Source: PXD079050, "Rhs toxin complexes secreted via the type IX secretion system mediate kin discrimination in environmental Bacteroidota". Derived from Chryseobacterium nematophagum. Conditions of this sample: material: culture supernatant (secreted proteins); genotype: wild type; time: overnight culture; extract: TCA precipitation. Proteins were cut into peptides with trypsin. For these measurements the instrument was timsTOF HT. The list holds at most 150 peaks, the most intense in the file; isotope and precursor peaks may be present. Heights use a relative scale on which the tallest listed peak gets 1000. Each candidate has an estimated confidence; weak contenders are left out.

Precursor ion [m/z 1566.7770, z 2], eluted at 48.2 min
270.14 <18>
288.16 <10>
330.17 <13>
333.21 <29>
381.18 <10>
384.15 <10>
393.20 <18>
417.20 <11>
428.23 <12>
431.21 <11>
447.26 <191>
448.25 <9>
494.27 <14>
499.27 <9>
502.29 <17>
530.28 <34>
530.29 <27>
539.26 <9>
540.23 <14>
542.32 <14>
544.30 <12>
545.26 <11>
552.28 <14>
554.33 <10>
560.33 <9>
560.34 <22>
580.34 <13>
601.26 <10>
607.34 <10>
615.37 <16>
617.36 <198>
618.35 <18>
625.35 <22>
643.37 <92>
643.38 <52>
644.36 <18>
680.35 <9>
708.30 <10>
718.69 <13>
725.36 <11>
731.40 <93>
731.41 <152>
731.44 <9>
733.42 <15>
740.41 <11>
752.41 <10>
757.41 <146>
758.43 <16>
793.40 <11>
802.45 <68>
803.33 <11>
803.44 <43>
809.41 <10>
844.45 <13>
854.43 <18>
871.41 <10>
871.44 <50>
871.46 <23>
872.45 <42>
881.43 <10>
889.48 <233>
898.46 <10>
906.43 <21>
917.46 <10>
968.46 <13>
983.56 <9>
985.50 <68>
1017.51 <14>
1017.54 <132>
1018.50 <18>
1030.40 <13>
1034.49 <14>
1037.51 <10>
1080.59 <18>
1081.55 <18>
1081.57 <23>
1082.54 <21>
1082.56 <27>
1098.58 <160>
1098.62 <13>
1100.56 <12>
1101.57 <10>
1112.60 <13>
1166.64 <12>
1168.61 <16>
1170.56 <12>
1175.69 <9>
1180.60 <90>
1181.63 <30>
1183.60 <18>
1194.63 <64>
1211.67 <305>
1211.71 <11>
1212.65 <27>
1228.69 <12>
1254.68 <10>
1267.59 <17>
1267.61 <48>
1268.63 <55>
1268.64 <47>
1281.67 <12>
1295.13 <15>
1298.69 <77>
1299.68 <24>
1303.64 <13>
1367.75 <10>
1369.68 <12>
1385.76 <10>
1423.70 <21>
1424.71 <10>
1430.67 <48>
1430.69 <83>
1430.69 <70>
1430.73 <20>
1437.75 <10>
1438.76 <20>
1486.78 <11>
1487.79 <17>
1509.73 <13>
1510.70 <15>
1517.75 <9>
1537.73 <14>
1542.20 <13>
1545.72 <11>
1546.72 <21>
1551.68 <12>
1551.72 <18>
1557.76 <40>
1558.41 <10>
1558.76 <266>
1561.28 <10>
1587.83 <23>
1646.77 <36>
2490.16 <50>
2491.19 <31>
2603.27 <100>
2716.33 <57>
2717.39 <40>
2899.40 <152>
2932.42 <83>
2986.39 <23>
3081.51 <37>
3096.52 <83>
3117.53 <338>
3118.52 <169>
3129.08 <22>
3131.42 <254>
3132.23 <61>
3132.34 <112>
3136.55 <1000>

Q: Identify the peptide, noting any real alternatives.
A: VTSEILNNNLISSTTDYSYQSANGLNVSK
Conf.: 99%

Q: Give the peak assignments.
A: 1211.67 is b11; 889.48 is y9; 617.36 is y6; 447.26 is y4; 1098.58 is b10; 731.41 is y7; 2899.40 is b27; 757.41 is b7; 1017.54 is y10; 2603.27 is y24; 643.37 is b6; 1180.60 is y11; 2932.42 is y27; 1298.69 is b12; 1430.69 is y13; 985.50 is b9; 802.45 is y8; 1194.63 is b11-NH3; 2716.33 is y25; 2490.16 is y23; 1557.76 is p-H2O++; 1646.77 is y15; 530.28 is b5; 333.21 is y3; 871.46 is b8; 1587.83 is b15; 560.34 is y5; 625.35 is b6-H2O; 854.43 is b8-NH3; 1081.55 is b10-NH3; 1487.79 is b14 isotope; 502.29 is a5; 615.37 is a6; 330.17 is int. SEI; 968.46 is b9-NH3; 1281.67 is b12-NH3; 1545.72 is y14; 417.20 is b4; 1486.78 is b14

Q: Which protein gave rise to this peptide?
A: RHS repeat protein (D1632_15390, A0A3M7L862), residues 763 to 791.

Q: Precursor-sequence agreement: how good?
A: The error is +4.3 ppm, given a calculated m/z of 1566.7702.